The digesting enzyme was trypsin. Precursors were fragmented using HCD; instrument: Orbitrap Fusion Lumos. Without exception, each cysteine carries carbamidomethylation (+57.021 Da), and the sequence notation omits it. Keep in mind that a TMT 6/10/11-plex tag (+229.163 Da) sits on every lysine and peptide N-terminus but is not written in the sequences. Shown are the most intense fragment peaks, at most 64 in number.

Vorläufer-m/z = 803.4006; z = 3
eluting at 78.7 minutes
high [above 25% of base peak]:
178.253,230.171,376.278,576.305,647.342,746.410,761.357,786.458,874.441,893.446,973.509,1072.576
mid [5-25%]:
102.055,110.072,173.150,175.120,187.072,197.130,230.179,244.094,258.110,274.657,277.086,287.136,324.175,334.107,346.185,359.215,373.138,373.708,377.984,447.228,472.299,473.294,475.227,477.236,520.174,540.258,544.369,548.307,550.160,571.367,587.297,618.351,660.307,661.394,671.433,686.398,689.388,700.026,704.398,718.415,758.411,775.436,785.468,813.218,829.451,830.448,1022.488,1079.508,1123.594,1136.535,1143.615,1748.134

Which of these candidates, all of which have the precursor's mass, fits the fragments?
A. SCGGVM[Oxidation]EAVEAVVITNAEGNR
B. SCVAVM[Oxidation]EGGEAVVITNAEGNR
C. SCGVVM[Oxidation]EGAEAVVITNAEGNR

B

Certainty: firm, 99%
Identified fragments: 175.120 = y1+, 346.185 = y3+, 475.227 = y4+, 660.307 = y6+, 761.357 = y7+, 874.441 = y8+, 973.509 = y9+, 1072.576 = y10+, 1143.615 = y11+, 477.236 = b2+, 576.305 = b3+, 647.342 = b4+, 746.410 = b5+, 893.446 = b6+, 1022.488 = b7+, 1079.508 = b8+, 1136.535 = b9+, 829.451 = b6-CH4SO+, 548.307 = a3+, 718.415 = a5+, 187.072 = int(EG), 244.094 = int(EGG), 258.110 = int(GEA), 277.086 = int(M[Oxidation]E), 287.136 = int(TNA), 334.107 = int(M[Oxidation]EG), 373.138 = int(EGGE), 102.055 = imm(E), 230.171 = tag ion, 830.448 = b6-CH4SO+ iso1